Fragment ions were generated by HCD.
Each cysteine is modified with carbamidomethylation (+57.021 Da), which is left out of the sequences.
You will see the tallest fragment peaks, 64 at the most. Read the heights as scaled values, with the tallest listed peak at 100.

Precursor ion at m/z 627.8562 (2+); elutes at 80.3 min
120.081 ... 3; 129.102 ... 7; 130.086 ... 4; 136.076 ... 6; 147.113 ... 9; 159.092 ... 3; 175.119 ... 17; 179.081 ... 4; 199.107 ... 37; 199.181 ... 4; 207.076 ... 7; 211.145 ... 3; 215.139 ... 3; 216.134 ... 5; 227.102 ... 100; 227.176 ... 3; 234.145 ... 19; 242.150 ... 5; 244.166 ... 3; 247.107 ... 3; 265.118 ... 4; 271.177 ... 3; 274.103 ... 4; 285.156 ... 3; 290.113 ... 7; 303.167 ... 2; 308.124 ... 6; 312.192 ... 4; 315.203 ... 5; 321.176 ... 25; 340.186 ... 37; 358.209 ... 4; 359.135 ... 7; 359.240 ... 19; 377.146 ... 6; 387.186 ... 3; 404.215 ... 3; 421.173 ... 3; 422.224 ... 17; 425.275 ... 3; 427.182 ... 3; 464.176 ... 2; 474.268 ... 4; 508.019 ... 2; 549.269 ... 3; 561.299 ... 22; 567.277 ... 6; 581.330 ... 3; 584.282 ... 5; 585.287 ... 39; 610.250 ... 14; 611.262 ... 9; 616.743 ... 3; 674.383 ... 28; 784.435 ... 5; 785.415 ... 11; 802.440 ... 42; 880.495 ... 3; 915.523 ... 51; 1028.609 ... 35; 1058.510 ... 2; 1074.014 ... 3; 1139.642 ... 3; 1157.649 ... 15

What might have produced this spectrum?
PEILQLSDALR [99%]

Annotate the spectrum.
y1 at 175.119, a2 at 199.107, int(IL-CO) at 199.181, b2 at 227.102, int(IL) at 227.176, int(LQ) at 242.150, y2-NH3 at 271.177, int(SDA) at 274.103, a3 at 312.192, b3 at 340.186, y3 at 359.240, int(LSDA) at 387.186, y4 at 474.268, y5 at 561.299, b5 at 581.330, y6 at 674.383, y7-H2O at 784.435, y7-NH3 at 785.415, y7 at 802.440, y8 at 915.523, y9 at 1028.609, y10-H2O at 1139.642, y10 at 1157.649